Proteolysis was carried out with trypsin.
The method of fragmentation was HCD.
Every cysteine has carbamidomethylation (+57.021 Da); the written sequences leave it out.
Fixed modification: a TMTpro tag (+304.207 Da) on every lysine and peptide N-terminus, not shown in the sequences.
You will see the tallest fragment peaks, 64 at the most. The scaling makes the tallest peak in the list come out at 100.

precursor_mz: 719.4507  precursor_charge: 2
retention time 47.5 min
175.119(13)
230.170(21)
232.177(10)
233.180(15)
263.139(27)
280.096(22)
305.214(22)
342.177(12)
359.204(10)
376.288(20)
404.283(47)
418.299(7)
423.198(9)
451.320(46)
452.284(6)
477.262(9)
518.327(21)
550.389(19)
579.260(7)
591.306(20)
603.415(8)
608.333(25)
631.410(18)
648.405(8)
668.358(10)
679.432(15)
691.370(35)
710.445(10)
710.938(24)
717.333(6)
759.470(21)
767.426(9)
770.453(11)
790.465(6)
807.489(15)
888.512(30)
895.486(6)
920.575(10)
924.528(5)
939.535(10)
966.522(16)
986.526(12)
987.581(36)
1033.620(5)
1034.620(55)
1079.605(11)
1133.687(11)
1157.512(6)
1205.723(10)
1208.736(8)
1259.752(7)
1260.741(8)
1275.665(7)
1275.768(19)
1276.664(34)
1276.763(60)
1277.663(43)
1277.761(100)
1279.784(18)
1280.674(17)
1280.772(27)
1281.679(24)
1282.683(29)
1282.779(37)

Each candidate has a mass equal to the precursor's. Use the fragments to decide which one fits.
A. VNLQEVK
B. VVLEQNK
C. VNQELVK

A; VNLQEVK. b and y ions matched to peaks: 12 for A, 4 for B and 8 for C.

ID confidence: 0.99
Ions assigned: 1034.620: y6, 404.283: b1, 451.320: y1, 987.581: b6, 888.512: b5, 710.938: p-NH3(2+), 305.214: cleaved tag, 759.470: b4, 518.327: b2, 376.288: a1, 550.389: y2, 631.410: b3, 807.489: y4, 679.432: y3, 710.445: p-H2O(2+), 920.575: y5, 603.415: a3, 790.465: y4-NH3